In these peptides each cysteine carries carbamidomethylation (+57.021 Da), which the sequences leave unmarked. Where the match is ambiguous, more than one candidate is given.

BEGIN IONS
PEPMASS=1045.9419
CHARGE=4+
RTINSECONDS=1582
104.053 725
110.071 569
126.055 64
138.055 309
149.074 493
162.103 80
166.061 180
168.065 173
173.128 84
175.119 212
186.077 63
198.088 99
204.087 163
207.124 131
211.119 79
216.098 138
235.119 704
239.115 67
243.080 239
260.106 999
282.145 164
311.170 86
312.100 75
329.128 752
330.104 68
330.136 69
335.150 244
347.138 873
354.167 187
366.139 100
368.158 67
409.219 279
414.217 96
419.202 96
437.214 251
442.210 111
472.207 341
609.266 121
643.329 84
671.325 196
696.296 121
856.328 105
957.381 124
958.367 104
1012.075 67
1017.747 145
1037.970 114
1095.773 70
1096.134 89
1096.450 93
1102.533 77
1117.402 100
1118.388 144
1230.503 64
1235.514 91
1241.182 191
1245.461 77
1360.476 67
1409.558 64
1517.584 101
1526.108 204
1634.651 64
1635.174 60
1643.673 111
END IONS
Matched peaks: 175.12 y1+ +R, 335.15 y2+ +C, 472.21 y3+ +H, 609.27 y4+ +H, 696.30 y5+ +S, 856.33 y6+ +C, 957.38 y7+ +T, 1117.40 y8+ +C, 1245.46 y9+ +Q, 1360.48 y10+ +N[+0.9840], 1526.11 y25++, 1017.75 y25+++, 1095.77 y27+++ +PH, 1241.18 y31+++, 260.11 b2+ +MQ, 347.14 b3+ +S, 1517.58 y25-NH3++, 1634.65 y27-NH3++, 243.08 b2-NH3+, 329.13 b3-H2O+, 442.21 b4-H2O+, 198.09 internal-QS-H2O, 207.12 internal-HP-CO, 211.12 internal-TH-CO, 216.10 internal-QS, 235.12 internal-HP, 239.12 internal-TH, 437.21 internal-PTTH, 671.33 internal-PTTHPH, 104.05 immonium M, 110.07 immonium H
Proposed peptide: MQSLPTTHPHPHSSSRPQSHTSNQCN[+0.9840]QCTCSHHCR [tentative]; MQSLPTTHPHPHSSSRPQSHTSN[+0.9840]QCNQCTCSHHCR [speculative]; MQSLPTTHPHPHSSSRPQ[+0.9840]SHTSNQCNQCTCSHHCR [speculative]; MQSLPTTHPHPHSSSRPQSHTSNQ[+0.9840]CNQCTCSHHCR [speculative]
Same sequence; the site is what is uncertain.
Observed mass: 4179.738 Da

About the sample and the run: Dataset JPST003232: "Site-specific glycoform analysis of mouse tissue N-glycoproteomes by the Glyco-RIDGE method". Sample species: Mus musculus. The study maps site-specific N-glycoforms across six mouse tissues (kidney, liver, pancreas, spleen, stomach, testis) to compare glycan heterogeneity between tissues. It uses an MS1-based glycopeptide detection method (Glyco-RIDGE). Glycopeptides were desialylated and some were fractionated on reversed-phase (ODS) before LC-MS. Recorded for this sample: material: testis. Protein digestion was performed with trypsin. The instrument in this experiment was LTQ Orbitrap Velos.